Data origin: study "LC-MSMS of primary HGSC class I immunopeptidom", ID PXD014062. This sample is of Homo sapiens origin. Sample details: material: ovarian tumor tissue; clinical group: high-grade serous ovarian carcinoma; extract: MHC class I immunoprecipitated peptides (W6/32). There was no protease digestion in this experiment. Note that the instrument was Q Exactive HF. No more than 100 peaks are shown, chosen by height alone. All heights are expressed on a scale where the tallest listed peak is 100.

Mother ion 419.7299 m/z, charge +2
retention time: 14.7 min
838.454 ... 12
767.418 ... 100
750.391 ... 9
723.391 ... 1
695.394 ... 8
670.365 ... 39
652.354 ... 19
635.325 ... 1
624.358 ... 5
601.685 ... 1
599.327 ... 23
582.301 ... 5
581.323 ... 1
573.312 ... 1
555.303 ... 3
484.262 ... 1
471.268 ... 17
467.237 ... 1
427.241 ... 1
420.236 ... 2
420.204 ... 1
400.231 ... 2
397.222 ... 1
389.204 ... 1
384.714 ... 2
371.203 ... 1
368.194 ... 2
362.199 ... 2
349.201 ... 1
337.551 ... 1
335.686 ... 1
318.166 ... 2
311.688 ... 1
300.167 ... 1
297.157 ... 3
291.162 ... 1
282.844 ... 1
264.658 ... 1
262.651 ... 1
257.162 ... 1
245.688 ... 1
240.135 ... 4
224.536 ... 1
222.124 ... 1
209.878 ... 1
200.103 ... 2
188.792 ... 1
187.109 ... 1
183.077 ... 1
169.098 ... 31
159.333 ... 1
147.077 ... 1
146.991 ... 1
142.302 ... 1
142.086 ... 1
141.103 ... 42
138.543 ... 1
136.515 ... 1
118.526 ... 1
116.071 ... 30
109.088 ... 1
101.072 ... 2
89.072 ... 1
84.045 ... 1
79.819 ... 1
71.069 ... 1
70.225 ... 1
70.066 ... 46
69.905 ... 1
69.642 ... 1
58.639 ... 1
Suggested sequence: APAQARGAP
Confidence: 99%
Next best: none found
Modifications: none | Formula: C35H59N13O11 | Monoisotopic mass: 837.4457 Da | Share of listed intensity explained: 94% | Cleavages seen: 7 of 8 | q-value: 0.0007 | From protein: Basal cell adhesion molecule (BCAM, P50895) | Residues: 6-14 | Order not fixed by the main ion series: R6-G7
Marked peaks: 767.418 [y(8)] | 70.066 [imm P] | 141.103 [a(2)] | 670.365 [y(7)] | 169.098 [b(2)] | 116.071 [y(1)] | 599.327 [y(6)] | 652.354 [b(7)] | 471.268 [y(5)] | 838.454 [prec] | 750.391 [y(8)-NH3] | 695.394 [a(8)] | 582.301 [y(6)-NH3] | 624.358 [a(7)] | 240.135 [b(3)] | 297.157 [int(PAQ)] | 362.199 [b(8)(2+)] | 101.072 [imm Q] | 400.231 [y(4)] | 368.194 [b(4)] | 318.166 [b(7)-NH3(2+)] | 200.103 [int(AQ)] | 723.391 [b(8)] | 335.686 [y(7)(2+)] | 635.325 [b(7)-NH3] | 427.241 [int(AQAR)] | 187.109 [y(2)] | 300.167 [y(6)(2+)] | 84.045 [imm Q-NH3] | 222.124 [b(3)-H2O] | 71.069 [imm P+i]